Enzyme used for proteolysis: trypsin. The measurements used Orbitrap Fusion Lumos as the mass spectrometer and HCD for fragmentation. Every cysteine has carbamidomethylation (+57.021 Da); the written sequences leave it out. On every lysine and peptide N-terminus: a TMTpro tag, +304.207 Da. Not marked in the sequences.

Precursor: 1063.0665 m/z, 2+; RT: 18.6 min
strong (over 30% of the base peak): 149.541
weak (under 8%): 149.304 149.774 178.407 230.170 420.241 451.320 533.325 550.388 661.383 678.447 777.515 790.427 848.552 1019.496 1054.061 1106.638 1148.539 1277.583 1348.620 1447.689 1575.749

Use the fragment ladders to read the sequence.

With m/z 1063.0665 and charge 2+, the precursor has a neutral mass of 2124.118 Da.

y series, reading in from the C-terminus, initial value water plus a proton (19.018):
y1 451.320: +432.302 = K(+304.21)
y2 550.388: +99.068 = V
y3 678.447: +128.059 = Q
y4 777.515: +99.068 = V
y5 848.552: +71.037 = A
y7 1106.638: +258.086 = possibly E + E
Going from the last y ion to the whole peptide (MH+): 1018.49 = a stretch that the mass alone does not identify

b ladder, read from the N-terminal end, beginning with a proton (1.007):
b1 420.241: +419.234 = D with the terminal +304.21
b2 533.325: +113.084 = L/I
b3 661.383: +128.058 = Q
b4 790.427: +129.044 = E
b6 1019.496: +229.069 = a gap that could be D + N
b7 1148.539: +129.043 = E
b8 1277.583: +129.044 = E
b9 1348.620: +71.037 = A
b10 1447.689: +99.069 = V
b11 1575.749: +128.060 = Q
MH+ less water exceeds the last b ion by 531.37, corresponding to a gap that could be K(+304.21) + V

Putting the steps together: DLQE<gap 229.069>EEAVQVK. This is not a full sequence. L = Leu or Ile.

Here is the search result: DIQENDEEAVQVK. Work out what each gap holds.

229.069 = ND (calculated 229.070)
Total: 2124.120 Da calculated, 2124.118 Da from the precursor.

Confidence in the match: very strong
Identified fragments:
420.241: b1
451.320: y1
533.325: b2
550.388: y2
661.383: b3
678.447: y3
777.515: y4
790.427: b4
848.552: y5
1019.496: b6
1054.061: precursor-H2O 2+
1106.638: y7
1148.539: b7
1277.583: b8
1348.620: b9
1447.689: b10
1575.749: b11